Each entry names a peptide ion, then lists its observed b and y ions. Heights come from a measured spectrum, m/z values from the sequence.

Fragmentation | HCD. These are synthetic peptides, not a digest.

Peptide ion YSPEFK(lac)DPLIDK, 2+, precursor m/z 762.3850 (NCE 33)
147.113 ... 208 "y1"; 251.103 ... 97 "b2"; 262.140 ... 414 "y2"; 375.224 ... 213 "y3"; 450.755 ... 12 "y7++";
477.198 ... 16 "b4"; 488.308 ... 33 "y4"; 524.290 ... 46 "y8++"; 585.361 ... 999 "y5"; 637.337 ... 636 "y10++";
680.853 ... 40 "y11++"; 700.388 ... 223 "y6"; 824.383 ... 11 "b6"; 900.504 ... 201 "y7"; 1047.572 ... 462 "y8";
1176.615 ... 247 "y9"; 1262.630 ... 13 "b10"; 1273.667 ... 229 "y10"; 1360.699 ... 20 "y11"

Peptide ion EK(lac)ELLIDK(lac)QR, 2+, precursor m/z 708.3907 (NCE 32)
175.119 ... 764 "y1"; 303.178 ... 183 "y2"; 330.166 ... 603 "b2"; 343.192 ... 29 "b5++"; 422.748 ... 17 "y6++";
459.209 ... 295 "b3"; 503.294 ... 356 "y3"; 557.306 ... 148 "b8++"; 572.293 ... 86 "b4"; 618.321 ... 656 "y4";
685.377 ... 28 "b5"; 731.405 ... 999 "y5"; 844.489 ... 753 "y6"; 913.488 ... 39 "b7"; 957.573 ... 294 "y7";
1086.615 ... 557 "y8"

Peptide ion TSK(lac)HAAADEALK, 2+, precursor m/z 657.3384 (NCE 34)
147.113 ... 909 "y1"; 189.087 ... 103 "b2"; 260.197 ... 363 "y2"; 331.234 ... 282 "y3"; 359.193 ... 28 "y7++";
389.203 ... 182 "b3"; 427.704 ... 72 "b8++"; 460.277 ... 304 "y4"; 463.241 ... 559 "y9++"; 492.225 ... 144 "b9++";
526.262 ... 386 "b4"; 527.744 ... 37 "b10++"; 563.299 ... 386 "y10++"; 575.304 ... 90 "y5"; 597.299 ... 343 "b5";
606.815 ... 189 "y11++"; 646.341 ... 212 "y6"; 668.336 ... 451 "b6"; 717.378 ... 572 "y7"; 739.373 ... 163 "b7";
788.415 ... 999 "y8"; 854.400 ... 315 "b8"; 925.474 ... 822 "y9"; 983.443 ... 374 "b9"; 1054.480 ... 576 "b10";
1125.590 ... 107 "y10"; 1167.564 ... 137 "b11"

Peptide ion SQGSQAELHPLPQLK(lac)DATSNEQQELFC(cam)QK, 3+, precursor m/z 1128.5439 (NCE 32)
147.113 ... 376 "y1"; 216.098 ... 969 "b2"; 273.119 ... 424 "b3"; 275.171 ... 212 "y2"; 360.151 ... 344 "b4";
412.702 ... 302 "y6++"; 476.731 ... 46 "y7++"; 559.247 ... 70 "b6"; 574.788 ... 72 "b11++"; 623.315 ... 171 "b12++";
687.344 ... 303 "b13++"; 688.290 ... 216 "b7"; 705.820 ... 274 "y11++"; 743.886 ... 71 "b14++"; 843.944 ... 255 "b15++";
901.458 ... 396 "b16++"; 936.976 ... 334 "b17++"; 938.433 ... 650 "b9"; 1035.485 ... 57 "b10"; 1080.514 ... 54 "y8";
1148.569 ... 999 "b11"; 1209.557 ... 141 "y9"; 1373.681 ... 364 "b13"; 1486.765 ... 118 "b14"; 1511.679 ... 54 "y12";
1555.230 ... 325 "b27++"; 1584.767 ... 427 "y27++"; 1801.908 ... 51 "b16"; 1872.945 ... 65 "b17"